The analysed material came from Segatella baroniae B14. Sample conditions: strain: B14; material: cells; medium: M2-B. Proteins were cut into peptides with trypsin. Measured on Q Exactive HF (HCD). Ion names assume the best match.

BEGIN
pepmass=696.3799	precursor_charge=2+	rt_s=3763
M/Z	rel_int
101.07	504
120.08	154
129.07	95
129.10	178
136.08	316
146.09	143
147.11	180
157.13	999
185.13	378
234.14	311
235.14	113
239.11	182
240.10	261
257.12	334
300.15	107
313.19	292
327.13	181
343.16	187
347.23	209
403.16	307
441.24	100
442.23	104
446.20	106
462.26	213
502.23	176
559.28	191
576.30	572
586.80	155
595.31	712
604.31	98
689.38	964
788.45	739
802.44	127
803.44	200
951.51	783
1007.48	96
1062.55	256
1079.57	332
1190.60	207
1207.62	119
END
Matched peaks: 147.11 y1 | 234.14 y2 | 347.23 y3 | 462.26 y4 | 576.30 y5 | 689.38 y6 | 788.45 y7 | 951.51 y8 | 1079.57 y9 | 1207.62 y10 | 185.13 b2 | 313.19 b3 | 441.24 b4 | 604.31 b5 | 129.10 y1-H2O | 1062.55 y9-NH3 | 1190.60 y10-NH3 | 595.31 y10-H2O 2+ | 157.13 a2 | 257.12 QQ internal | 343.16 LND internal | 442.23 VLND internal | 101.07 Imm-Q | 136.08 Imm-Y
Peptide matches:
1) AIQQYVLNDLSK (confidence 99%)
Calculated monoisotopic mass: 1390.7456 Da
Mass error: -0.3 ppm
Matched intensity: 78%
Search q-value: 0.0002
From protein: Chaperone protein ClpB (clpB, D8DVM8)
Position in protein: 825-836
Species: Segatella baroniae
Residues whose order the peaks leave open: A1-I2